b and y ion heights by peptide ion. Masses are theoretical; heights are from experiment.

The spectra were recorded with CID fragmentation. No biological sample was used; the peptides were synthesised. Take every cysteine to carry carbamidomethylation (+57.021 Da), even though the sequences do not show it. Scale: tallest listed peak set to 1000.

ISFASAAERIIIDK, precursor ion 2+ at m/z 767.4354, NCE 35
BEGIN PEAKS
• 262.140   260 y2
• 348.192   33 b3
• 375.224   387 y3
• 419.229   48 b4
• 467.243   100 b9²⁺
• 479.290   7 y8²⁺
• 488.308   205 y4
• 506.261   11 b5
• 514.809   37 y9²⁺
• 523.785   76 b10²⁺
• 558.325   69 y10²⁺
• 577.298   50 b6
• 580.327   86 b11²⁺
• 593.843   68 y11²⁺
• 601.392   74 y5
• 636.869   63 b12²⁺
• 648.335   46 b7
• 667.377   463 y12²⁺
• 694.383   56 b13²⁺
• 710.893   493 y13²⁺
• 757.493   321 y6
• 777.378   11 b8
• 886.536   200 y7
• 933.479   209 b9
• 957.573   309 y8
• 1028.610   312 y9
• 1046.563   442 b10
• 1115.642   386 y10
• 1159.647   973 b11
• 1186.679   134 y11
• 1272.731   1000 b12
• 1333.747   28 y12
• 1387.758   616 b13
• 1420.779   13 y13
END PEAKS

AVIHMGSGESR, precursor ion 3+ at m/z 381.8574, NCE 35
BEGIN PEAKS
• 171.113   168 b2
• 175.119   3 y1
• 196.100   2 y3²⁺
• 211.132   1 b4²⁺
• 224.611   14 y4²⁺
• 262.151   26 y2
• 268.127   13 y5²⁺
• 276.652   5 b5²⁺
• 284.197   5 b3
• 296.638   3 y6²⁺
• 305.163   10 b6²⁺
• 348.679   16 b7²⁺
• 362.158   15 y7²⁺
• 391.194   18 y3
• 421.256   17 b4
• 430.688   34 y8²⁺
• 441.711   12 b9²⁺
• 448.215   32 y4
• 487.230   1000 y9²⁺
• 535.247   13 y5
• 536.764   85 y10²⁺
• 552.296   1 b5
• 592.269   13 y6
• 609.318   7 b6
• 696.350   7 b7
• 723.309   25 y7
• 753.371   2 b8
END PEAKS

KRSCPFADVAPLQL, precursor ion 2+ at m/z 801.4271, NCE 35
BEGIN PEAKS
• 260.160   47 y2
• 285.203   6 b2
• 372.235   4 b3
• 373.245   14 y3
• 424.216   6 b7²⁺
• 470.297   393 y4
• 481.729   9 b8²⁺
• 531.263   5 b9²⁺
• 532.266   28 b4
• 541.334   123 y5
• 566.782   35 b10²⁺
• 615.308   51 b11²⁺
• 629.319   11 b5
• 640.403   61 y6
• 671.850   103 b12²⁺
• 735.880   513 b13²⁺
• 737.380   37 y13²⁺
• 755.430   16 y7
• 776.387   42 b6
• 826.467   4 y8
• 847.424   94 b7
• 962.451   343 b8
• 973.535   3 y9
• 1061.520   229 b9
• 1070.588   37 y10
• 1132.557   1000 b10
• 1229.609   17 b11
• 1230.619   14 y11
• 1317.651   9 y12
• 1342.694   107 b12
• 1470.752   1 b13
• 1473.752   18 y13
END PEAKS

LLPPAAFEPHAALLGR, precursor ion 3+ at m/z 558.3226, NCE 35
BEGIN PEAKS
• 173.116   1 y3²⁺
• 175.119   1 y1
• 227.175   81 b2
• 232.140   1 y2
• 324.228   9 b3
• 345.224   6 y3
• 369.224   3 y7²⁺
• 417.751   53 y8²⁺
• 421.281   2 b4
• 458.309   4 y4
• 482.272   8 y9²⁺
• 529.346   12 y5
• 537.293   1 b10²⁺
• 600.383   5 y6
• 626.844   2 y12²⁺
• 675.370   84 y13²⁺
• 710.424   1 b7
• 723.896   1000 y14²⁺
• 749.924   3 b15²⁺
• 834.494   5 y8
• 839.466   3 b8
• 1252.680   1 y12
END PEAKS

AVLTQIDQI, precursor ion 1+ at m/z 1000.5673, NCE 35
BEGIN PEAKS
• 284.197   19 b3
• 375.187   4 y3
• 385.245   35 b4
• 488.271   34 y4
• 513.303   181 b5
• 616.330   118 y5
• 626.387   508 b6
• 717.378   202 y6
• 741.414   307 b7
• 830.462   273 y7
• 869.473   1000 b8
• 929.530   27 y8
END PEAKS

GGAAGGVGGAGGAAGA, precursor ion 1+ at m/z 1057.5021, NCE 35
BEGIN PEAKS
• 314.146   10 b5
• 346.172   3 y5
• 371.167   21 b6
• 403.194   22 y6
• 470.236   54 b7
• 474.231   26 y7
• 527.257   29 b8
• 531.252   98 y8
• 584.279   71 b9
• 588.274   434 y9
• 655.316   214 b10
• 687.342   70 y10
• 712.337   87 b11
• 744.363   111 y11
• 769.359   122 b12
• 801.385   338 y12
• 840.396   495 b13
• 872.422   200 y13
• 911.433   1000 b14
• 943.459   111 y14
• 968.454   549 b15
• 1000.481   21 y15
END PEAKS

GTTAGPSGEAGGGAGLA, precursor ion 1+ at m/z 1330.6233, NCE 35
BEGIN PEAKS
• 388.183   3 b5
• 388.219   3 y5
• 445.241   4 y6
• 502.262   15 y7
• 572.267   8 b7
• 573.299   77 y8
• 629.289   4 b8
• 702.342   23 y9
• 758.332   69 b9
• 759.363   82 y10
• 829.369   107 b10
• 846.395   24 y11
• 886.390   61 b11
• 943.412   536 b12
• 943.448   536 y12
• 1000.433   1000 b13
• 1000.469   1000 y13
• 1071.470   567 b14
• 1071.506   567 y14
• 1128.492   122 b15
• 1172.554   236 y15
• 1241.576   771 b16
• 1273.602   13 y16
END PEAKS